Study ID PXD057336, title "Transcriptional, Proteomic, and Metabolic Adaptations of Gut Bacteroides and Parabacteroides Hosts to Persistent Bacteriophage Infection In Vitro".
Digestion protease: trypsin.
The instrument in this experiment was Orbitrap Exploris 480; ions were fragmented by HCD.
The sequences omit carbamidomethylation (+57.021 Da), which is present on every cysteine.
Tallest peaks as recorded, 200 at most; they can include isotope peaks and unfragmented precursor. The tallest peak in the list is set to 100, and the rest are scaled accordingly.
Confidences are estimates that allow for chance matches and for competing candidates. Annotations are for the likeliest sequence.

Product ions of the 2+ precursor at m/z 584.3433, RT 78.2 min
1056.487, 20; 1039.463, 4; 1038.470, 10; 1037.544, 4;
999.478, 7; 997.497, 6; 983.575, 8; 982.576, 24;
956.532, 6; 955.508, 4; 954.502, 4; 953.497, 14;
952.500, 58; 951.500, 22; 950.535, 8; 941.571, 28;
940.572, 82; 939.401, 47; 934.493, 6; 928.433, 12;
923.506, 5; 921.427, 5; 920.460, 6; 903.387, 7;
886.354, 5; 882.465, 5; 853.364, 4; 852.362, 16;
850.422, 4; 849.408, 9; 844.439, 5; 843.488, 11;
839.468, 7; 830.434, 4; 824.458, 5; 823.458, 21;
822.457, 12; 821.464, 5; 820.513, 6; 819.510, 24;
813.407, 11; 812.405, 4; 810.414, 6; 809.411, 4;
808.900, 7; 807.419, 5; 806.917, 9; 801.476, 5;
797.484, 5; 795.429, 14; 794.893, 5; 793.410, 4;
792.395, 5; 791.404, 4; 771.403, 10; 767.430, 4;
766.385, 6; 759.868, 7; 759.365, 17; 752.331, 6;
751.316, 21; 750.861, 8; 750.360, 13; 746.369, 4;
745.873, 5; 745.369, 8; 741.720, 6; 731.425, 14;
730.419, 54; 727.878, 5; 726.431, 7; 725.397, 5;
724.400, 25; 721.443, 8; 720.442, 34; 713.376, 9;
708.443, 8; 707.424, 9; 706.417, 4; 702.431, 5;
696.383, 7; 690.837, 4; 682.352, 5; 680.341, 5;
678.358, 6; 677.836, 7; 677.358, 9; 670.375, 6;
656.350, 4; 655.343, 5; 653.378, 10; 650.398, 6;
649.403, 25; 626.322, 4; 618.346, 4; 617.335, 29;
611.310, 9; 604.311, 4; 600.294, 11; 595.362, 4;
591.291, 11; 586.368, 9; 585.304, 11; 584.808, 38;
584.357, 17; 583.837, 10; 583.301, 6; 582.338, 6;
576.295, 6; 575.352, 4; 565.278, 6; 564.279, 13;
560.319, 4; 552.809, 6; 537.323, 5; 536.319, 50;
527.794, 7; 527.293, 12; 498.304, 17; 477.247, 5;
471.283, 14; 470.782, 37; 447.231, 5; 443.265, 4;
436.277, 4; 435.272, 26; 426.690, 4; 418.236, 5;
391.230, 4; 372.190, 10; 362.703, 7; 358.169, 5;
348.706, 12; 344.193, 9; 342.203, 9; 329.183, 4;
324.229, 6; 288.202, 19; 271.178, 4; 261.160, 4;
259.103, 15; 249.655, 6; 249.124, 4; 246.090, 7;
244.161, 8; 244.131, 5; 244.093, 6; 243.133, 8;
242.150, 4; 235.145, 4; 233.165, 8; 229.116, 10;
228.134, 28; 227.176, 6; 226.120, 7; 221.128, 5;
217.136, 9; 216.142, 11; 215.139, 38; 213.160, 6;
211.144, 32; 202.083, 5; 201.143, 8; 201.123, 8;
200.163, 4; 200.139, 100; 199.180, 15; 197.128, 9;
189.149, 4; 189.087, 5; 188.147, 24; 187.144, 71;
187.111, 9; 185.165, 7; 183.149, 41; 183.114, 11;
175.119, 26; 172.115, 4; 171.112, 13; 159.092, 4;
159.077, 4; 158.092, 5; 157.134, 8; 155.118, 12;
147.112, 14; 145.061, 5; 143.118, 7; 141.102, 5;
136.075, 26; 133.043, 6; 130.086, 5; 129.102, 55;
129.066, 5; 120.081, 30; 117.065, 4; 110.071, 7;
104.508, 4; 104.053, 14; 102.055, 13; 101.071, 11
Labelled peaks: y1-NH3 at 158.092, y1 at 175.119, a2 at 200.139, a2 iso1 at 201.143, b2 at 228.134, int(IPI) at 324.229, int(INT) at 329.183, y4 at 447.231, y9++ at 470.782, y9++ iso1 at 471.283, y5 at 560.319, y6 at 617.335, y7 at 730.419, y7 iso1 at 731.425
Best candidate: NIPILGINTGR
Assignment confidence: 0.98
PTMs: none
Elemental formula: C51H90N16O15
Calculated monoisotopic mass: 1166.6772 Da
Error: -4.4 ppm
Cleavages seen: 6 of 10
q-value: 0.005
Observed mass: 1166.672 Da
Stretches of unproven order: N1-I2, P3-I4, N8-G10
Probable second peptide in the scan: ILRDPEASDNDKYVALTFLR, charge 4, m/z 584.81; its peaks: b2 at 227.176, y2 at 288.202, y3 at 435.272, b4 at 498.304, y4 at 536.319, y5 at 649.403, y6 at 720.442, b6 at 724.400, b7 at 795.429, y7 at 819.510, b8 at 882.465, y8 at 982.576, b9 at 997.497